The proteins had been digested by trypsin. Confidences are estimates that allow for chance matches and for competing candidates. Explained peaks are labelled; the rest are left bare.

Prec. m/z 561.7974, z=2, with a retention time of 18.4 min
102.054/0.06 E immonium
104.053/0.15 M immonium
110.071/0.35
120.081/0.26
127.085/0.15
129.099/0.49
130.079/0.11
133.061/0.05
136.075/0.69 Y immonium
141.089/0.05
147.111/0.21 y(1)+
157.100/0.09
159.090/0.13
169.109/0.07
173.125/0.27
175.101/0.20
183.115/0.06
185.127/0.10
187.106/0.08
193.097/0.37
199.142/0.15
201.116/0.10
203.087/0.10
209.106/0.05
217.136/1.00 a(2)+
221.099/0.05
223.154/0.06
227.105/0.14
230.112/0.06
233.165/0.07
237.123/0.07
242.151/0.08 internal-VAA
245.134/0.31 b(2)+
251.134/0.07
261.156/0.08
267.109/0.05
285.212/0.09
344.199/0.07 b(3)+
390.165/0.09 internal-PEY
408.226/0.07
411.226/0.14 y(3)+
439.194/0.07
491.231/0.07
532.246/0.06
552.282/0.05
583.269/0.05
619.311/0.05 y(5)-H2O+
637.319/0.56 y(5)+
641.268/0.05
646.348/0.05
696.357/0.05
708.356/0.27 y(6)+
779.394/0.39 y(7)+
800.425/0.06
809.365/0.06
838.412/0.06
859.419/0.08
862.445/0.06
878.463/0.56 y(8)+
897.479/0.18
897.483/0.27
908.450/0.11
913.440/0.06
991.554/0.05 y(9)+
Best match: MIVAAPEYTK 0.99
PTMs: none
Precursor mass error: +1.0 ppm
Intensity explained: 46%